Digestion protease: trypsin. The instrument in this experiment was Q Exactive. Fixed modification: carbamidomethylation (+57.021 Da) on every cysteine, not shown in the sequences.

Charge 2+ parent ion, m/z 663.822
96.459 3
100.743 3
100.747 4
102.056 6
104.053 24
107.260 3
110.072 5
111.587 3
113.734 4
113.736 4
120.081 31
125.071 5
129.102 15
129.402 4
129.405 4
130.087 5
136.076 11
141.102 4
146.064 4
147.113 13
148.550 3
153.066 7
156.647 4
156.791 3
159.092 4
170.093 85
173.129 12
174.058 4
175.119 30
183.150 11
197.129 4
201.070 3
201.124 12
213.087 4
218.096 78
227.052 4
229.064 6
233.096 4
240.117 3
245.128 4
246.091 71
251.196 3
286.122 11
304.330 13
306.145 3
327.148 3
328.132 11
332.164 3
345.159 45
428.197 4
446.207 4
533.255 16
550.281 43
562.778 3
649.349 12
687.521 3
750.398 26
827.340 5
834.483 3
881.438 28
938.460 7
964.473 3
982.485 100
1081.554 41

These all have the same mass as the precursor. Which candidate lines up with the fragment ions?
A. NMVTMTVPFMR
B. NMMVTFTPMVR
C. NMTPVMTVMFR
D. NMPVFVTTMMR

A = NMVTMTVPFMR. Match counts for b and y ions: 10 for A, 4 for B, 3 for C and 3 for D.

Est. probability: 99%
Assignments: 104.053 immonium M, 120.081 immonium F, 173.129 internal VT-CO, 175.119 y1, 197.129 internal VP, 201.124 internal VT, 218.096 a2, 229.064 b2-NH3, 233.096 internal TM, 245.128 internal PF, 246.091 b2, 327.148 b3-H2O, 328.132 b3-NH3, 332.164 internal MVT, 345.159 b3, 428.197 b4-H2O, 446.207 b4, 533.255 y4-NH3, 550.281 y4, 649.349 y5, 750.398 y6, 881.438 y7, 964.473 y8-H2O, 982.485 y8, 1081.554 y9